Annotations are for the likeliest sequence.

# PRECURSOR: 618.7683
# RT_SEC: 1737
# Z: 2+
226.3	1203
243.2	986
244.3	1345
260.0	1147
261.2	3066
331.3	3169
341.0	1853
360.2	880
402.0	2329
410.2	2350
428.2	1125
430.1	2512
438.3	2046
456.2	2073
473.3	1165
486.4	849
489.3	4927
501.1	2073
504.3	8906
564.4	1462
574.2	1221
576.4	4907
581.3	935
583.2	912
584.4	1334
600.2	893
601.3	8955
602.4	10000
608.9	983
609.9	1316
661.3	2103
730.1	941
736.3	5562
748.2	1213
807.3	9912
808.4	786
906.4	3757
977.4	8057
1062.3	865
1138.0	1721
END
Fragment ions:
y4: 489.3
y5 +S: 576.4
y6 +C(+57.02): 736.3
y7 +A: 807.3
y8 +V: 906.4
y9 +A: 977.4
b2 +VC(+57.02): 260.0
b3 +A: 331.3
b4 +V: 430.1
b5 +A: 501.1
b6 +C(+57.02): 661.3
b7 +S: 748.2
b10 +PGC(+57.02): 1062.3
a5: 473.3
precursor-18^2: 609.9
y7 iso1: 808.4
Best candidate: VC(+57.02)AVAC(+57.02)SPGC(+57.02)R (confident)
Modified residues: carbamidomethylation on C2, carbamidomethylation on C6 and carbamidomethylation on C10
Molecular formula: C47H81N17O16S3
Theoretical neutral mass: 1235.5209 Da
Observed mass: 1235.522 Da
Cleavage: one end was not made by the enzyme

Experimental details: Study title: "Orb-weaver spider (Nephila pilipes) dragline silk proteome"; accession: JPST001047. This one is from Nephila pilipes. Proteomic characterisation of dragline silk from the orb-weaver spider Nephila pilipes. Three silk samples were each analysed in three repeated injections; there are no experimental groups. Sample conditions: material: dragline silk. Cleavage enzyme: trypsin. Measured on LTQ Orbitrap. Fragment m/z values are accurate only to about 0.5.